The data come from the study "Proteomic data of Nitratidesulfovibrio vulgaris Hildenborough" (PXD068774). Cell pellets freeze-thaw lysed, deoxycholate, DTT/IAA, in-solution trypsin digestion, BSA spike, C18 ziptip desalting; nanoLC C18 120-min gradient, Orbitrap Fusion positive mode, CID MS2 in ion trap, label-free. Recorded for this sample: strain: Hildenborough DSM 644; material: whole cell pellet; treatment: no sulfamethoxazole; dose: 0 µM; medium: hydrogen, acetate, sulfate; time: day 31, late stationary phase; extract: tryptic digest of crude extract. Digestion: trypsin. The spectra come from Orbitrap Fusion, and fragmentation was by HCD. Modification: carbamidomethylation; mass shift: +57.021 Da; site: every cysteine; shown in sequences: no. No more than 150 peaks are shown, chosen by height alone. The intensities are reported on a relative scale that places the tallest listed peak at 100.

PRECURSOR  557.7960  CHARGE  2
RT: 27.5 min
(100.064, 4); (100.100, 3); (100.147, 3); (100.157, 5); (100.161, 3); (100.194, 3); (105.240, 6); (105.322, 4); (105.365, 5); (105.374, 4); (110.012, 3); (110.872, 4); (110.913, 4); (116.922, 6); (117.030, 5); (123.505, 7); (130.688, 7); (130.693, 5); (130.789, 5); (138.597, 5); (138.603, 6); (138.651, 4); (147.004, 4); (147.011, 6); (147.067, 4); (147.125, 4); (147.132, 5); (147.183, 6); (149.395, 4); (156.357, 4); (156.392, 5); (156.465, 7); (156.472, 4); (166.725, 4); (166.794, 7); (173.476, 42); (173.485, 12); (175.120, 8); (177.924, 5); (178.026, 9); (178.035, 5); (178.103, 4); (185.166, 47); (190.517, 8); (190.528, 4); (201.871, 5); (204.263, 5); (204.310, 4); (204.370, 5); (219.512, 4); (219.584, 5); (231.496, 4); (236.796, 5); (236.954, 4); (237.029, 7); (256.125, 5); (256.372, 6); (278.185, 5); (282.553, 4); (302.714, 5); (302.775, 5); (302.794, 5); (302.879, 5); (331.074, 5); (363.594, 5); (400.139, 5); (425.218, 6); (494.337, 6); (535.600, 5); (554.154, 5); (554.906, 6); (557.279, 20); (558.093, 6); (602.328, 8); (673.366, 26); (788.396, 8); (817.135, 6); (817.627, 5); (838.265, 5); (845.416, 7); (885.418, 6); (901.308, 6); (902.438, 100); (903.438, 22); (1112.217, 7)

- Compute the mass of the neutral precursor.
  1113.577 Da; that is (m/z − 1.00728) times 2.

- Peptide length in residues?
  11 amino acid residues.

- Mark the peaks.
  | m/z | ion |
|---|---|
| 175.120 | y(1) +R |
| 602.328 | y(5) |
| 673.366 | y(6) +A |
| 788.396 | y(7) +N(+0.98) |
| 845.416 | y(8) +G |
| 902.438 | y(9) +G |
| 885.418 | y(9)-17 |
| 185.166 | a(2) |
| 903.438 | y(9) iso1 |

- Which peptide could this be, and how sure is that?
  VLGGN(+0.98)AVQAER
Match probability: 0.99

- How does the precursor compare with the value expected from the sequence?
  Error in ppm: -0.3 (calculated m/z 557.7962).

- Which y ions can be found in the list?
  y1, y5, y6, y7, y8 and y9.

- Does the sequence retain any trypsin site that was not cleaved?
  No missed cleavages.

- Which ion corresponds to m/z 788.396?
  Peak m/z 788.396 -> y(7): the last 7 residues (NAVQAER), charge 1+.